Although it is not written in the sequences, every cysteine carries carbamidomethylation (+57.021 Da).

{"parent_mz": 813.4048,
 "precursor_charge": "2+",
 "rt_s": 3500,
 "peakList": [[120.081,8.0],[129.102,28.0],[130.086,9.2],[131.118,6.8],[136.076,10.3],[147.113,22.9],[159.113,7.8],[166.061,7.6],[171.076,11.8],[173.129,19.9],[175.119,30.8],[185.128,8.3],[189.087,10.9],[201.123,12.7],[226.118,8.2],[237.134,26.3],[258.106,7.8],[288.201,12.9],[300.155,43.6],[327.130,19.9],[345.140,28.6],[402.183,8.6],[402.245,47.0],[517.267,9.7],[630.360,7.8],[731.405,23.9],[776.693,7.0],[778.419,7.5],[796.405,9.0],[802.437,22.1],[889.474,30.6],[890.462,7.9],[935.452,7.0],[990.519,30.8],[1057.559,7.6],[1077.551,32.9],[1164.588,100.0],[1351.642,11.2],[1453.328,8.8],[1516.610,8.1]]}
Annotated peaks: 175.119: y1+; 288.201: y2+; 402.245: y4+; 517.267: y5+; 630.360: y6+; 731.405: y7+; 802.437: y8+; 889.474: y9+; 990.519: y10+; 1077.551: y11+; 1164.588: y12+; 189.087: b2+; 171.076: b2-H2O+; 258.106: b3-H2O+; 345.140: b4-H2O+
Leading candidate: TSSSVSSTSATIN[Deamidated]GGLR (firm, 99%)
Modified residues: deamidation on N13; Theoretical neutral mass: 1624.7904 Da; Intensity explained: 56%; Bond coverage: 12 of 16; Species: Homo sapiens

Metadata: Organism of origin: Homo sapiens. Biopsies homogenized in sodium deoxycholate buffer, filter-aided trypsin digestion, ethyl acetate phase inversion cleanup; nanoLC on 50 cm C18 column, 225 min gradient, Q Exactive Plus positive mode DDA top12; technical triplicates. Experimental condition: material: colon mucosa biopsy; clinical group: rheumatoid arthritis, gastrointestinal healthy; method: label-free LC-MS/MS, Q Exactive Plus, positive DDA. The protease here was trypsin. Acquired with HCD fragmentation.